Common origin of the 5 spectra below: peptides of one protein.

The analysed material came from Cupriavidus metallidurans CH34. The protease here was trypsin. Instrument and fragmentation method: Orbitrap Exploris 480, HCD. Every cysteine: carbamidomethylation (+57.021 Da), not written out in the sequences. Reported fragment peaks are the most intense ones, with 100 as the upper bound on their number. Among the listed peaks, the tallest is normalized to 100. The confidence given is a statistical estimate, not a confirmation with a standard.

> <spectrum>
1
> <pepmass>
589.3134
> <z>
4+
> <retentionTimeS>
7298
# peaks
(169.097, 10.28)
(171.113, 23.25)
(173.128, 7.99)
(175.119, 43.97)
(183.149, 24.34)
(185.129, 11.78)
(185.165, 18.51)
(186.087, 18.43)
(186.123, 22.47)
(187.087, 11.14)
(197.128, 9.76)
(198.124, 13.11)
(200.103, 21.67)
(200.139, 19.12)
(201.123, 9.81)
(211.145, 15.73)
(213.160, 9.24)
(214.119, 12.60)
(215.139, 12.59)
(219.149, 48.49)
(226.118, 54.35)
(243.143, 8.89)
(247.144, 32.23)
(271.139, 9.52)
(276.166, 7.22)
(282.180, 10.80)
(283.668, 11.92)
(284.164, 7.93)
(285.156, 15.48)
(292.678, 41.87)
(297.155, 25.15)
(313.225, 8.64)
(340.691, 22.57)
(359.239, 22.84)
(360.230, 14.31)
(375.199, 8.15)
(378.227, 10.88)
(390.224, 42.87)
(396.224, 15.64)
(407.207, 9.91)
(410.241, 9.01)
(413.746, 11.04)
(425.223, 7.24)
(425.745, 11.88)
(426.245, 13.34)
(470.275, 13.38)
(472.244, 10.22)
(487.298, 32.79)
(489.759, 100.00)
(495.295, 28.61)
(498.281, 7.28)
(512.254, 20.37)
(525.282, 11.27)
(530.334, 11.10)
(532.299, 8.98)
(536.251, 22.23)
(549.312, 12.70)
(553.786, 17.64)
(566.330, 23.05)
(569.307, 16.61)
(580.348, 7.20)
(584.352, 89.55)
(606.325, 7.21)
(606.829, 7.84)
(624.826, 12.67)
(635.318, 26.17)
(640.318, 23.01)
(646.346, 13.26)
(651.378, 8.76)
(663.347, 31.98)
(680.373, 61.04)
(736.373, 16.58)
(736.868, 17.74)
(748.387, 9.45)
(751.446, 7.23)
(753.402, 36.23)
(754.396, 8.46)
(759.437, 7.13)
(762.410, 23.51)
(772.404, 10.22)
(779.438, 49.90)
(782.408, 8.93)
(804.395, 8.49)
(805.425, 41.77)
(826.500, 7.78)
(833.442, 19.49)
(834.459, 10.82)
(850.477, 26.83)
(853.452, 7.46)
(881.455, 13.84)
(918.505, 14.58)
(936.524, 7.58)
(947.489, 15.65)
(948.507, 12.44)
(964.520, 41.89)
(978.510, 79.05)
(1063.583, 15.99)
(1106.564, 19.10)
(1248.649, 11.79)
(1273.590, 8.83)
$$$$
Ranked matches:
* AKIEGFIVSEHMELWPQALR [99%]
Assignments: [(175.119, "y1"), (200.139, "b2"), (284.164, "y5-NH3(2+)"), (292.678, "y5(2+)"), (313.225, "b3"), (359.239, "y3"), (470.275, "y4-NH3"), (487.298, "y4"), (584.352, "y5"), (606.325, "b11(2+)"), (606.829, "b11(2+) 13C"), (736.373, "b13(2+)"), (736.868, "b13(2+) 13C"), (753.402, "y6-NH3"), (759.437, "b7")]

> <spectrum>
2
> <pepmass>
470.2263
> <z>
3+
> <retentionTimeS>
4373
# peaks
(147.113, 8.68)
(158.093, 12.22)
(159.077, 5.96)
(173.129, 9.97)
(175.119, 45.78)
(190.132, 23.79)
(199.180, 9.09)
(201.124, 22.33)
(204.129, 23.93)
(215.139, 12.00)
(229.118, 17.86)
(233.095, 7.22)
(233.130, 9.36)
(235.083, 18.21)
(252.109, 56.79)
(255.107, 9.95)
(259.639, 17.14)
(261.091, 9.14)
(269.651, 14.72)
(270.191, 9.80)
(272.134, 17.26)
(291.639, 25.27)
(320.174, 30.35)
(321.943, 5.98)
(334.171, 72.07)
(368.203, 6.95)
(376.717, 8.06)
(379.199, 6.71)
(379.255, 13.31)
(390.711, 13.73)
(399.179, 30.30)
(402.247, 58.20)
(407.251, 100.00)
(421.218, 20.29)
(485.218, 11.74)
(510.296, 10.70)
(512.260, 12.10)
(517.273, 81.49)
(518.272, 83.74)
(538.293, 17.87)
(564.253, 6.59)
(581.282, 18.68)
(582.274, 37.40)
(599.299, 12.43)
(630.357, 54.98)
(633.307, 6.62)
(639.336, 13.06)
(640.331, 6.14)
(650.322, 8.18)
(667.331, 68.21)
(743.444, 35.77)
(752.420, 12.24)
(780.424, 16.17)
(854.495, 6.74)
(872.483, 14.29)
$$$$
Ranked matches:
* NHFLSLDPYM(ox)R [99%]
Assignments: [(158.093, "y1-NH3"), (175.119, "y1"), (235.083, "b2-NH3"), (252.109, "b2"), (259.639, "y4-CH4SO(2+)"), (291.639, "y4(2+)"), (399.179, "b3"), (421.218, "y3-CH4SO"), (485.218, "y3"), (512.260, "b4"), (518.272, "y4-CH4SO"), (581.282, "b5-H2O"), (582.274, "y4"), (599.299, "b5")]
Another precursor seems to contribute: RLHMELIDLNR, charge 3, m/z 470.59; its peaks: b2 270.191, y3 402.247, b3 407.251, y4 517.273, b4 538.293, y5 630.357, b5 667.331, y6 743.444, b6 780.424, y7 872.483

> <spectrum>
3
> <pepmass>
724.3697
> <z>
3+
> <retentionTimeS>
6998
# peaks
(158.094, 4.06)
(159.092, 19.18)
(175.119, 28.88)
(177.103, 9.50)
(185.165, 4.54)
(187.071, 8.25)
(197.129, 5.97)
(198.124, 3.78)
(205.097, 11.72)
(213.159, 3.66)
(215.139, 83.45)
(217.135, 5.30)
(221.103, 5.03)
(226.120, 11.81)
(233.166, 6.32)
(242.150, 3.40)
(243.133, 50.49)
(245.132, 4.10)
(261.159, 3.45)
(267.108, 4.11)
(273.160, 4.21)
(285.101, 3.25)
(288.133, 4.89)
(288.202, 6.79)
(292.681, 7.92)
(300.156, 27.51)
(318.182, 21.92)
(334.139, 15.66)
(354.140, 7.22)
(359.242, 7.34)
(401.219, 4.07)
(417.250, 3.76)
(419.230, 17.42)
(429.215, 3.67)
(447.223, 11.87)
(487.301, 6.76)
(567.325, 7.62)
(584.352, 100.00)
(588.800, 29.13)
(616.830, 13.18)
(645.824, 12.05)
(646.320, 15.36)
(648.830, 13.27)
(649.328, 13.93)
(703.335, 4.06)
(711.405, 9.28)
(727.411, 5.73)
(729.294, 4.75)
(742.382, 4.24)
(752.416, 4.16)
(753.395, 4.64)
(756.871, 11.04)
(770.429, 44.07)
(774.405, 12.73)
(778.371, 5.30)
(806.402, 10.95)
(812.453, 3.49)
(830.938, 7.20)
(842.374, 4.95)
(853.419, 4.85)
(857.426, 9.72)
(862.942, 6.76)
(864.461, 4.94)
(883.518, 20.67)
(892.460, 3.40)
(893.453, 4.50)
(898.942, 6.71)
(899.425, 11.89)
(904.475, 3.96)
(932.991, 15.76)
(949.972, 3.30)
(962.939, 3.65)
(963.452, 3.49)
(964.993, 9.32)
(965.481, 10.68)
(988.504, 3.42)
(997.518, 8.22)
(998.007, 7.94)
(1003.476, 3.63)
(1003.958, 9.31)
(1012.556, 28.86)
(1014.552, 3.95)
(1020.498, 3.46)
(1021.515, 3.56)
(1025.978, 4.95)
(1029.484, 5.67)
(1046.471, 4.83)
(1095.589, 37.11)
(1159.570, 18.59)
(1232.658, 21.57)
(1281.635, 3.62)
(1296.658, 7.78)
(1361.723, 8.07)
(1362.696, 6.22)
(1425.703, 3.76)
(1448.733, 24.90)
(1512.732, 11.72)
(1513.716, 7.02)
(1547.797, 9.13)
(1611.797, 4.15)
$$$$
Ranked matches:
* IEGFIVSEHM(ox)ELWPQALR [99%]
Assignments: [(158.094, "y1-NH3"), (159.092, "Imm-W"), (175.119, "y1"), (177.103, "internal GF-CO"), (185.165, "internal IV-CO"), (187.071, "internal EG"), (198.124, "internal PQ-CO"), (205.097, "internal GF"), (213.159, "internal IV"), (215.139, "a2"), (226.120, "internal PQ"), (233.166, "internal FI-CO"), (243.133, "b2"), (261.159, "internal FI"), (267.108, "internal EH"), (285.101, "internal HM(ox)"), (288.202, "y2"), (292.681, "y5(2+)"), (300.156, "b3"), (318.182, "internal GFI"), (334.139, "internal EGF"), (354.140, "internal SEH"), (359.242, "y3"), (417.250, "internal GFIV"), (419.230, "a4"), (429.215, "b4-H2O"), (447.223, "b4"), (487.301, "y4"), (567.325, "y5-NH3"), (584.352, "y5"), (616.830, "y10-CH4SO(2+)"), (648.830, "y10(2+)"), (649.328, "y10(2+) 13C"), (753.395, "y6-NH3"), (756.871, "y12(2+)"), (770.429, "y6"), (774.405, "y13-CH4SO(2+)"), (806.402, "y13(2+)"), (857.426, "b8-H2O"), (862.942, "y14(2+)"), (883.518, "y7"), (932.991, "y16-CH4SO(2+)"), (964.993, "y16(2+)"), (1012.556, "y8"), (1020.498, "y17-H2O(2+)"), (1095.589, "y9-CH4SO"), (1232.658, "y10-CH4SO"), (1296.658, "y10"), (1425.703, "y11"), (1448.733, "y12-CH4SO"), (1512.732, "y12"), (1547.797, "y13-CH4SO"), (1611.797, "y13")]

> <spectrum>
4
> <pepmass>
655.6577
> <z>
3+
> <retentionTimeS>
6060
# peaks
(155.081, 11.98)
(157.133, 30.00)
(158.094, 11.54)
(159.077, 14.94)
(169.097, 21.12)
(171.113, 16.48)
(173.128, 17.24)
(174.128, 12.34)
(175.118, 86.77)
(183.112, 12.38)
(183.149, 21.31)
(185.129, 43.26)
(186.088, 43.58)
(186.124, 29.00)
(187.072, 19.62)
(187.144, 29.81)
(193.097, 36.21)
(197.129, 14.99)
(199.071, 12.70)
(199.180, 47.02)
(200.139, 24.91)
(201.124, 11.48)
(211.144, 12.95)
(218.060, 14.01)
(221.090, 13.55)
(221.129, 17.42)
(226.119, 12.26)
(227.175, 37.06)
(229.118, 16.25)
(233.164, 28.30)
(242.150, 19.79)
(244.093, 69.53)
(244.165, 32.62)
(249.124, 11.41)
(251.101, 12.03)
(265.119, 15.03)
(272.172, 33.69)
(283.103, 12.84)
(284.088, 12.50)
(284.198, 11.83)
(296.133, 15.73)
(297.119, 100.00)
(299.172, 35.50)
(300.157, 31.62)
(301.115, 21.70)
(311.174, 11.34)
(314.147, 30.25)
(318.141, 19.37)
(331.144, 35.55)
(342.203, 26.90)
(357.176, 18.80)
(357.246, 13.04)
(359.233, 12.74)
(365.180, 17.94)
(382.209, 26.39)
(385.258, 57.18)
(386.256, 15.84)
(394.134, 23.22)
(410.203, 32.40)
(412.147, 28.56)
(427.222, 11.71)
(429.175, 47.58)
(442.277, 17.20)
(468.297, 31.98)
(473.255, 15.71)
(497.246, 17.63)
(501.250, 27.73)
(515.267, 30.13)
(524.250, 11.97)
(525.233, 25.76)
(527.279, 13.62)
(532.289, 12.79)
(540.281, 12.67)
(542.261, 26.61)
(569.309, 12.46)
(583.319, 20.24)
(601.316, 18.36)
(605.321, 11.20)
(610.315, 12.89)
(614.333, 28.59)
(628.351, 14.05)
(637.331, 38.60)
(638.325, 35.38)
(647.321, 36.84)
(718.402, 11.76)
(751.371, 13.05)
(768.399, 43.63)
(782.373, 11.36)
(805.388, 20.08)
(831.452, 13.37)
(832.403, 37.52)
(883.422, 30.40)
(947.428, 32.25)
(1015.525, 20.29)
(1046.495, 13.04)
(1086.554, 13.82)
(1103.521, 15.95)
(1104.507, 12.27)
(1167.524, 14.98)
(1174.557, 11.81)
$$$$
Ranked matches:
* IAVCGLIAGYDGQDM(ox)PIR [99%]
Assignments: [(157.133, "a2"), (158.094, "y1-NH3"), (175.118, "y1"), (185.129, "b2"), (284.198, "b3"), (385.258, "y3"), (468.297, "y4-CH4SO"), (473.255, "a5"), (501.250, "b5"), (515.267, "y4-NH3"), (532.289, "y4"), (583.319, "y5-CH4SO"), (614.333, "b6"), (647.321, "y5"), (768.399, "y7-CH4SO"), (832.403, "y7"), (947.428, "y8"), (1046.495, "y9-CH4SO"), (1103.521, "y10-CH4SO"), (1167.524, "y10"), (1174.557, "y11-CH4SO")]

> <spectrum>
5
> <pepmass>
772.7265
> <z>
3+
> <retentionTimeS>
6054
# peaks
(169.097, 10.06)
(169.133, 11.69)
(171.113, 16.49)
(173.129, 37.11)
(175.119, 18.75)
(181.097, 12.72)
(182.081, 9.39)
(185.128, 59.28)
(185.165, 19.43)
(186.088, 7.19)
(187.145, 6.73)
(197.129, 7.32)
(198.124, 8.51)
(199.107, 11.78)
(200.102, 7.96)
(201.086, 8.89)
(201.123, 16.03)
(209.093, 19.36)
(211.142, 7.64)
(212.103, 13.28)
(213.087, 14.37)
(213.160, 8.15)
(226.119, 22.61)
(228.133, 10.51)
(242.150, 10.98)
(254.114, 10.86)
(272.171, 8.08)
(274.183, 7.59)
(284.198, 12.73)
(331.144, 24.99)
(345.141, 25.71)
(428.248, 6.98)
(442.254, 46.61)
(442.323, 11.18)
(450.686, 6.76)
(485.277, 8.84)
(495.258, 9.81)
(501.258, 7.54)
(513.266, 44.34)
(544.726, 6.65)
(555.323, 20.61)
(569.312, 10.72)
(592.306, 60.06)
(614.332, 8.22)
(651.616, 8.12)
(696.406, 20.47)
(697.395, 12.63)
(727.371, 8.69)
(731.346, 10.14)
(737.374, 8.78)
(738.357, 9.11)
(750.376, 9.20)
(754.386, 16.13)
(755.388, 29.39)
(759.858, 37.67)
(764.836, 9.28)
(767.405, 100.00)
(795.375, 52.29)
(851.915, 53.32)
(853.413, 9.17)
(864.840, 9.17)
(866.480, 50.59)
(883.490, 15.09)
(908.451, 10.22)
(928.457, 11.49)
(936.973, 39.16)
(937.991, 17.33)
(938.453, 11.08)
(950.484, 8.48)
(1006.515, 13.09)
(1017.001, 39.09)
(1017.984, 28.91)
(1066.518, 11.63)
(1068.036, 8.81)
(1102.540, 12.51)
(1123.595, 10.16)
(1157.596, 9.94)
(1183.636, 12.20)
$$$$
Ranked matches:
* IAVCGLIAGYDGQDMPIRNPR [99%]
Assignments: [(175.119, "y1"), (185.128, "b2"), (242.150, "internal IAG"), (272.171, "y2"), (284.198, "b3"), (331.144, "internal AVC"), (442.254, "y7(2+)"), (592.306, "y10(2+)"), (614.332, "b6"), (731.346, "y12(2+)"), (759.858, "y13(2+)"), (795.375, "y14(2+)"), (851.915, "y15(2+)"), (883.490, "y7"), (908.451, "y16(2+)"), (928.457, "y17-NH3(2+)"), (936.973, "y17(2+)"), (1066.518, "y19(2+)")]

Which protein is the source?
Oxidoreductase/alcolhol dehydrogenase (Rmet_1849, Q1LM98).

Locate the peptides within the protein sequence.
NHFLSLDPYMR (43-53), IAVCGLIAGYDGQDMPIR (246-263), IAVCGLIAGYDGQDMPIRNPR (246-266), AKIEGFIVSEHMELWPQALR (273-292), IEGFIVSEHMELWPQALR (275-292).

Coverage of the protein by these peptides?
They cover 52 of 337 residues (15%).